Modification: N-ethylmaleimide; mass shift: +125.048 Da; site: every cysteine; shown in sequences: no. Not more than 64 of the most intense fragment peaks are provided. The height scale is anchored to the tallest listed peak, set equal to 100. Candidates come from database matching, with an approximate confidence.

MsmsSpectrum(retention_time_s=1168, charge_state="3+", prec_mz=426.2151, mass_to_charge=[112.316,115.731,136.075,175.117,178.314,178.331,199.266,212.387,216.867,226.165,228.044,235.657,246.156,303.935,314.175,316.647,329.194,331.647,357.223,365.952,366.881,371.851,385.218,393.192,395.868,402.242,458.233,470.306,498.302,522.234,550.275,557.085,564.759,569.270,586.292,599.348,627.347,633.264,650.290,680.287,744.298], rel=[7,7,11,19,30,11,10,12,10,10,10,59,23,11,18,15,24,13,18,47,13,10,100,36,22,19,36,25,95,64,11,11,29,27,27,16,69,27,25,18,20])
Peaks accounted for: y1 +R at 175.117, y2 +A at 246.156, y3 +M[Oxidation] at 393.192, y4 +E at 522.234, y5 +Q at 650.290, b3 +IRD at 385.218, b4 +I at 498.302, b5 +E at 627.347, b5²⁺ at 314.175, y3-CH4SO at 329.194, y4-CH4SO at 458.233, y5-CH4SO at 586.292, y5-NH3 at 633.264, y5-H2O²⁺ at 316.647, a3 at 357.223, a4 at 470.306, a5 at 599.348
Rank 1: IRDIEQEM[Oxidation]AR
Estimated probability: 99%
Mods: oxidation on M8
Calculated mass: 1275.6241 Da
Precursor error: -0.5 ppm
Share of listed intensity explained: 60%
Cleavages seen: 7 of 9
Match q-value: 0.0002
Residues the ladder does not order: I1-D3

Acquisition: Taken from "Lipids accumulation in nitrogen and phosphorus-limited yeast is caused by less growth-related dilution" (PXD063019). Organisms in this study: Yarrowia lipolytica and Rhodotorula toruloides. The peptides come from proteins digested with trypsin. Fragmentation was carried out by HCD.